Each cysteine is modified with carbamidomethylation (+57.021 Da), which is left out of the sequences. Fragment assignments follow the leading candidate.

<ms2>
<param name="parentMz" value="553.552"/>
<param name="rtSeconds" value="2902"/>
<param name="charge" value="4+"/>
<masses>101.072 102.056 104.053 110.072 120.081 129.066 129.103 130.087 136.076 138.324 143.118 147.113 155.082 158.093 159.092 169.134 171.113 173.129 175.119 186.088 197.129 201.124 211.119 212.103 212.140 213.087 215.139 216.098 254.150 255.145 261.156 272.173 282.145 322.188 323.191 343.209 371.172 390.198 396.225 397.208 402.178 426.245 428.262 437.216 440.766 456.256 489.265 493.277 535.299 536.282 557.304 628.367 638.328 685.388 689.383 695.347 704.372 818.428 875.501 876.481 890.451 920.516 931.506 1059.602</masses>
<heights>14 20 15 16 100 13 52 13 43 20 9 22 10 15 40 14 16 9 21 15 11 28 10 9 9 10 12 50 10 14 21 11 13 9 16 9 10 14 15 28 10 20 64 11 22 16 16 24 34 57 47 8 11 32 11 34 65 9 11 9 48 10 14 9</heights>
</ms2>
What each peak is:
102.056 Imm-E
120.081 Imm-F
129.103 y(1)-H2O
130.087 y(1)-NH3
147.113 y(1)
211.119 b(2)-NH3
212.103 internal GGP
254.150 internal GPV
261.156 y(3)
390.198 y(4)
426.245 b(4)
489.265 y(5)
628.367 y(12)++
638.328 b(6)
685.388 y(14)++
689.383 y(7)
695.347 b(7)
818.428 y(8)
931.506 y(9)
1059.602 y(10)
First choice: ARPTPDGFGGPVKIESIVEGGK
Confidence: confident
Formula: C98H159N27O31
Matched intensity: 32%
Bond coverage: 13 of 21
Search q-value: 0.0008
Protein: Sushi, von Willebrand factor type A, EGF and pentraxin domain-containing protein 1-like (LOC116291843, A0A6P8HQJ2)
Location: 957-978
Measured neutral mass: 2210.179 Da

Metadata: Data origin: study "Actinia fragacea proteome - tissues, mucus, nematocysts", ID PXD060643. Material from Actinia fragacea was analysed. Conditions of this sample: extract: SDT buffer protein extract, trypsin digest. The peptides come from proteins digested with trypsin. The instrument in this experiment was Q Exactive HF; ions were fragmented by HCD.